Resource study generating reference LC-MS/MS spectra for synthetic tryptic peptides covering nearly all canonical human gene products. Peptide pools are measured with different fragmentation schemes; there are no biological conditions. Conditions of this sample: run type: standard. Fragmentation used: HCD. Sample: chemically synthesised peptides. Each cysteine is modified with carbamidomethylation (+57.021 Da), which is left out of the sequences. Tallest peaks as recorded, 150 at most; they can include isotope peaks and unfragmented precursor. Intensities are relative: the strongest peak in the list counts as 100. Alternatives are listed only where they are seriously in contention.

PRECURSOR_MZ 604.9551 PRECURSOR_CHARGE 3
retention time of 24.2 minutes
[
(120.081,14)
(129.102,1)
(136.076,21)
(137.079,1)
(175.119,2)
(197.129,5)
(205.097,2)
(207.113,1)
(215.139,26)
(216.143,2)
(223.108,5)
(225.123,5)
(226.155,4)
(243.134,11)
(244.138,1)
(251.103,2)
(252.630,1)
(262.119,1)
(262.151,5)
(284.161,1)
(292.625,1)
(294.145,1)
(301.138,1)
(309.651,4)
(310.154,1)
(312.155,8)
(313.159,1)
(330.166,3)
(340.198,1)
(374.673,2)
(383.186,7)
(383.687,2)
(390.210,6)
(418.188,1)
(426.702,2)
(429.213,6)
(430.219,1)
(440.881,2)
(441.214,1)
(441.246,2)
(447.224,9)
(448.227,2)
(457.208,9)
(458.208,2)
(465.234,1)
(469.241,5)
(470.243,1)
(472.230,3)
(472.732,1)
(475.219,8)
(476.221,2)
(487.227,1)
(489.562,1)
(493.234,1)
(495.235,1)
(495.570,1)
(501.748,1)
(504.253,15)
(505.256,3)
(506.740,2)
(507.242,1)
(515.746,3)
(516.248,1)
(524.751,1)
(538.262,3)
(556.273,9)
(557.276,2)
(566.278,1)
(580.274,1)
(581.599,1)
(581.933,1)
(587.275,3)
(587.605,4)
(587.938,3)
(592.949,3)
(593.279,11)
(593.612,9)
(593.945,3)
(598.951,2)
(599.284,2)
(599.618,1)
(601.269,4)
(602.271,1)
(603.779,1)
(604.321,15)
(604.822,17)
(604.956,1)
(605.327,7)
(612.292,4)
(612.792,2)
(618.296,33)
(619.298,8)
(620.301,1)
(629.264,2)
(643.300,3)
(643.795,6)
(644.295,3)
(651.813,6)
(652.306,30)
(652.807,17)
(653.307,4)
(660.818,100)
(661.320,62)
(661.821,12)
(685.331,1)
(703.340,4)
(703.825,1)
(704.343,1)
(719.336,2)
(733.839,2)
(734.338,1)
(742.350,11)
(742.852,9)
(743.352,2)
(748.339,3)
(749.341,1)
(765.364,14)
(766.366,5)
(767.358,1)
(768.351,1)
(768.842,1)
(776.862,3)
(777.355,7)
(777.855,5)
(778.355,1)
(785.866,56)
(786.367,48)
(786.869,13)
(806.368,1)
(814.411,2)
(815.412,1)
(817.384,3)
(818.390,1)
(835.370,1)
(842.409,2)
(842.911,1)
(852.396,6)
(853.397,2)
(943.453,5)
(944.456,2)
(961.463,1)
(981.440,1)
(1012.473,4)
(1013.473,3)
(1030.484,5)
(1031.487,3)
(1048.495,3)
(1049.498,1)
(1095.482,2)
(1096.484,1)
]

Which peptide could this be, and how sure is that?
ELSYPKNESFNNQSR (prob. 0.99)

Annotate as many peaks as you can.
120.081 = immonium F, 136.076 = immonium Y, 137.079 = immonium Y 13C, 175.119 = y1, 215.139 = a2, 216.143 = a2 13C, 223.108 = SY-CO internal, 225.123 = b2-H2O, 226.155 = PK internal, 243.134 = b2, 244.138 = y2-H2O, 251.103 = SY internal, 252.630 = y4++, 262.119 = FN internal, 262.151 = y2, 301.138 = y5-NH3++, 309.651 = y5++, 310.154 = y5++ 13C, 312.155 = b3-H2O, 313.159 = b3-H2O 13C, 330.166 = b3, 340.198 = PKN internal, 374.673 = y6-NH3++, 383.186 = y6++, 383.687 = y6++ 13C, 390.210 = y3, 418.188 = y7-NH3++, 426.702 = y7++, 465.234 = a4, 469.241 = PKNE internal, 470.243 = PKNE internal 13C, 472.230 = b8-H2O++, 472.732 = b8-H2O++ 13C, 475.219 = b4-H2O, 476.221 = b4-H2O 13C, 487.227 = y4-NH3, 493.234 = b4, 495.235 = y12+++, 495.570 = y12+++ 13C, 504.253 = y4, 505.256 = y4 13C, 515.746 = b9-H2O++, 516.248 = b9-H2O++ 13C, 524.751 = b9++, 556.273 = PKNES internal, 557.276 = PKNES internal 13C, 598.951 = precursor-H2O+++, 599.284 = precursor-H2O+++ 13C, 599.618 = precursor-H2O+++ 13C2, 601.269 = y5-NH3, 602.271 = y5-NH3 13C, 604.956 = precursor+++, 612.292 = y10++, 612.792 = y10++ 13C, 618.296 = y5, 619.298 = y5 13C, 620.301 = y5 13C2, 651.813 = y11-H2O++, 652.306 = y11-NH3++, 652.807 = y11-NH3++ 13C, 653.307 = y11-NH3++ 13C2, 660.818 = y11++, 661.320 = y11++ 13C, 661.821 = y11++ 13C2, 703.340 = PKNESF internal, 704.343 = PKNESF internal 13C, 733.839 = y12-NH3++, 734.338 = y12-NH3++ 13C, 742.350 = y12++, 742.852 = y12++ 13C, 743.352 = y12++ 13C2, 748.339 = y6-NH3, 749.341 = y6-NH3 13C, 765.364 = y6, 766.366 = y6 13C, 767.358 = b13-H2O++, 776.862 = y13-H2O++, 777.355 = y13-NH3++, 777.855 = y13-NH3++ 13C, 778.355 = y13-NH3++ 13C2, 785.866 = y13++, 786.367 = y13++ 13C, 786.869 = y13++ 13C2, 814.411 = b7-H2O, 815.412 = b7-H2O 13C, 835.370 = y7-NH3, 842.409 = y14++, 842.911 = y14++ 13C, 852.396 = y7, 853.397 = y7 13C, 943.453 = b8-H2O, 944.456 = b8-H2O 13C, 961.463 = b8, 981.440 = y8, 1030.484 = b9-H2O, 1031.487 = b9-H2O 13C, 1048.495 = b9, 1049.498 = b9 13C, 1095.482 = y9, 1096.484 = y9 13C